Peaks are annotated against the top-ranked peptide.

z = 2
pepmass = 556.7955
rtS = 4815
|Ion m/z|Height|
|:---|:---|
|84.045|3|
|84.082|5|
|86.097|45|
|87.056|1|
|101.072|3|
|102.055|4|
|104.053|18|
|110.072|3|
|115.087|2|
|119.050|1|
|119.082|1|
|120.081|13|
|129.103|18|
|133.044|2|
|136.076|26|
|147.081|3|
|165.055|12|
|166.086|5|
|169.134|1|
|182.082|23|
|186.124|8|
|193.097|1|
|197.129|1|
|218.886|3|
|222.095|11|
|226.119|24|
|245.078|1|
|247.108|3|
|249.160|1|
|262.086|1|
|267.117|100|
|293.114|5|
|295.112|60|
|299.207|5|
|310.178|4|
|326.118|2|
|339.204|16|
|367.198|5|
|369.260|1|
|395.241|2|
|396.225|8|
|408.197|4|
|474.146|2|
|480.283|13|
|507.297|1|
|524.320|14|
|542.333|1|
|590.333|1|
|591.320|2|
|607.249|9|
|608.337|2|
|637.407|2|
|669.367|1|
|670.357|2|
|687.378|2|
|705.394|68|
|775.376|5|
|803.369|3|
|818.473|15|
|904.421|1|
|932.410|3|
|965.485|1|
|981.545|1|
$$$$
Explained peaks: y1 = 182.08, y2 = 310.18, y3 = 367.20, y4 = 480.28, y5 = 608.34, y6 = 705.39, y7 = 818.47, y8 = 981.55, b2 = 295.11, b3 = 408.20, y5-NH3 = 591.32, a2 = 267.12, internal GK = 186.12, internal PQ = 226.12, internal LGK = 299.21, internal IPQ = 339.20, internal PQLG = 396.23, internal PQLGK = 524.32, imm Q-NH3 = 84.05, imm K-NH3 = 84.08, imm L/I = 86.10, imm Q = 101.07, imm M = 104.05, imm Y = 136.08
Plausible peptides: {"MYIPQLGKY": "99%"}
Mods: none; Molecular formula: C53H81N11O13S; Monoisotopic mass: 1111.5736 Da; Protein: Probable E3 ubiquitin-protein ligase HECTD4 (HECTD4, Q9Y4D8); Taxon: Homo sapiens; Order not fixed by the main ion series: none

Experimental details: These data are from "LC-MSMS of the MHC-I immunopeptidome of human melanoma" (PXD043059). This one is from Homo sapiens. Sample conditions: extract: MHC class I immunoprecipitated peptides. No protease step here; the peptides were measured undigested. Data were collected on orbitrap.